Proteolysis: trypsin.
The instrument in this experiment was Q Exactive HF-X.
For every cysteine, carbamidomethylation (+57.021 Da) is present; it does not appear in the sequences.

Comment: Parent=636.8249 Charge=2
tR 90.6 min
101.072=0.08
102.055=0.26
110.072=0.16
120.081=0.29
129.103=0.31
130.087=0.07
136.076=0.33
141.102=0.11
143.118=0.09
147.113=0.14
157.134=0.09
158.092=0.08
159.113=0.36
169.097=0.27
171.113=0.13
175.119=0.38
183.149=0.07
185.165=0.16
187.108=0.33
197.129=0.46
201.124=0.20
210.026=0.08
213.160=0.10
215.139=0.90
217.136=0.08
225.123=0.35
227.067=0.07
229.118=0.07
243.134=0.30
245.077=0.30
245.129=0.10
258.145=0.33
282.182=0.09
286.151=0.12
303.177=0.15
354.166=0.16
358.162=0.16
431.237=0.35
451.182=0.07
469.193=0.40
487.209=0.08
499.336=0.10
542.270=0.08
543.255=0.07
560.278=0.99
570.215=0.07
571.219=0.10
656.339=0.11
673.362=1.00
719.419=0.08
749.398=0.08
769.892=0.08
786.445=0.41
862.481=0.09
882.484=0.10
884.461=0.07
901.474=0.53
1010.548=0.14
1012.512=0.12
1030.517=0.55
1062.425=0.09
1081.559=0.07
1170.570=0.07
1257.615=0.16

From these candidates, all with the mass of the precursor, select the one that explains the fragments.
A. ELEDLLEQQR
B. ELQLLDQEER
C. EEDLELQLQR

ELEDLLEQQR (A).

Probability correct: 99%
Labelled peaks: 101.072 is imm Q, 102.055 is a1+, 158.092 is y1-NH3+, 175.119 is y1+, 201.124 is int DL-CO, 215.139 is a2+, 225.123 is b2-H2O+, 227.067 is int ED-H2O, 229.118 is int DL, 243.134 is b2+, 245.077 is int ED, 286.151 is y2-NH3+, 303.177 is y2+, 354.166 is b3-H2O+, 358.162 is int LED, 431.237 is y3+, 469.193 is b4-H2O+, 487.209 is b4+, 542.270 is y4-H2O+, 543.255 is y4-NH3+, 560.278 is y4+, 656.339 is y5-NH3+, 673.362 is y5+, 786.445 is y6+, 901.474 is y7+, 1012.512 is y8-H2O+, 1030.517 is y8+